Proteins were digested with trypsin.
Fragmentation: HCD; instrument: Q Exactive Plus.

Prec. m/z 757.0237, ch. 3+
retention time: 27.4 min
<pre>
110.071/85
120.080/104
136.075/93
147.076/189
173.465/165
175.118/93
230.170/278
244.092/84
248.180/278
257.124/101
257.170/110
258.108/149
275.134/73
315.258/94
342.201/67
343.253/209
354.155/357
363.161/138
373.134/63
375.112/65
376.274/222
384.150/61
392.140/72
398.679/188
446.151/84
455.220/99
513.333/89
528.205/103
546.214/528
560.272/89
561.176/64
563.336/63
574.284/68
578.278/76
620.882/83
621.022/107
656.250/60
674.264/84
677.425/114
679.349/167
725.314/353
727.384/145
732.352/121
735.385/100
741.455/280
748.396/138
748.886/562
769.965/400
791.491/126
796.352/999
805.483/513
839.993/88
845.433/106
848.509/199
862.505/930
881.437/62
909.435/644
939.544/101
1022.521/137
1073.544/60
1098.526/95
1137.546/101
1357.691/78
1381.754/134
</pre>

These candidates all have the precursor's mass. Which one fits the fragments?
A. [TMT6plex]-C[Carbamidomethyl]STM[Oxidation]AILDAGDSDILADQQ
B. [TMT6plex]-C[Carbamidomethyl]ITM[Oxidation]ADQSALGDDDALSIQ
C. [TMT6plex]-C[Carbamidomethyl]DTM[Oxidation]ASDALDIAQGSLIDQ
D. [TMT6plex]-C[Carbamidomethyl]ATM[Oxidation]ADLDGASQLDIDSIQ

[TMT6plex]-C[Carbamidomethyl]STM[Oxidation]AILDAGDSDILADQQ, option A. Tally of matched b and y ions: 9 for A, 1 for B, 1 for C and 1 for D.

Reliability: very high, 99%
What each peak is: b5 at 796.35, b6 at 909.44, b4 at 725.31, intact tag at 230.17, y1 at 147.08, y2-NH3 at 258.11, b7 at 1022.52, b5-CH4SO at 732.35, b6-CH4SO at 845.43, y2-H2O at 257.12, b8 at 1137.55, b3-H2O at 560.27, internal DAG at 244.09, b3 at 578.28, y2 at 275.13, y5 at 574.28, internal ILD at 342.20, internal GDSD at 375.11, y3-NH3 at 373.13, a6 at 881.44, b8-CH4SO at 1073.54